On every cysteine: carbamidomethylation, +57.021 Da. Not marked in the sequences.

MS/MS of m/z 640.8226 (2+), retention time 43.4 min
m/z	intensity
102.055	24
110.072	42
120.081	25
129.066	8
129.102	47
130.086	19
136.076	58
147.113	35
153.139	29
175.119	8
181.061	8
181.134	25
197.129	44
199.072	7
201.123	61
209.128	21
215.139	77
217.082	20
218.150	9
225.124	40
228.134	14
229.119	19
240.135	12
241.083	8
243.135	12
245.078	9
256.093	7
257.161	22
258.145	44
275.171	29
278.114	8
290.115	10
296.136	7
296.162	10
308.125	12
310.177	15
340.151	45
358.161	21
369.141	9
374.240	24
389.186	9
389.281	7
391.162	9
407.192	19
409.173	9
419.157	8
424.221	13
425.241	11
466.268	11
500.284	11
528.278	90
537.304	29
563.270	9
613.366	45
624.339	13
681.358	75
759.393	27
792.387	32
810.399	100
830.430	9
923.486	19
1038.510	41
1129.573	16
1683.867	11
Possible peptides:
1. ELDIEGSYVQK (prob. 0.99)
Mass error: +0.8 ppm
Share of listed intensity explained: 60%
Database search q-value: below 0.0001
Observed mass: 1279.631 Da
Residues whose order the peaks leave open: E1-L2
Fragment annotation:
- a1, 102.055
- y1-H2O, 129.102
- y1-NH3, 130.086
- Y immonium, 136.076
- y1, 147.113
- int. LD-CO, 201.123
- a2, 215.139
- b2-H2O, 225.124
- int. VQ, 228.134
- int. LD, 229.119
- b2, 243.135
- y2-H2O, 257.161
- y2-NH3, 258.145
- y2, 275.171
- int. GSY-H2O, 290.115
- int. GSY, 308.125
- b3-H2O, 340.151
- b3, 358.161
- y3, 374.240
- int. GSYV, 407.192
- y4, 537.304
- y5, 624.339
- y6, 681.358
- y7-H2O, 792.387
- y7, 810.399
- y8, 923.486
- y9, 1038.510

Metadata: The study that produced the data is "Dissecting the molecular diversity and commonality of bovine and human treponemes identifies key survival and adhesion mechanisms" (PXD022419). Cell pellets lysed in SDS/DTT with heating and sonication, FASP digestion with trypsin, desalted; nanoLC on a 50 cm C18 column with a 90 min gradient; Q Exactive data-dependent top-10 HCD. Experimental condition: organism: Treponema phagedenis; material: cell pellet. Protease: trypsin. Instrument = Q Exactive.